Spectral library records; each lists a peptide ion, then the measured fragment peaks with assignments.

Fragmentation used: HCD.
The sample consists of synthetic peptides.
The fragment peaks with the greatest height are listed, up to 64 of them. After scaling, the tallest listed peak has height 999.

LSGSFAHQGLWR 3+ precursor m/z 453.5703
101.071 91 Q immonium
101.581 57
104.053 76
109.399 69
110.072 999 H immonium
117.103 176
120.081 559 F immonium
129.102 430
130.086 465
133.734 118
136.075 260
147.113 556
173.129 198 a2
175.119 446 y1
185.165 758
201.123 322 b2
208.236 173
213.159 224
228.134 326
235.117 394
247.211 182
249.123 185
250.039 168
260.196 475
306.120 234
318.359 169
338.180 171
345.215 171
398.712 299 y6++
435.182 248
442.230 183
518.282 273
518.768 166
531.305 245 y4
565.255 194
566.264 242
579.789 191 y10++
616.277 177
623.312 506 y11++
623.806 233
659.363 520 y5
695.322 175
700.308 187
720.379 196
739.104 169
796.417 460 y6
812.408 176
841.426 309
867.434 222
892.749 208
996.146 165
1357.436 200
Reliability: almost certain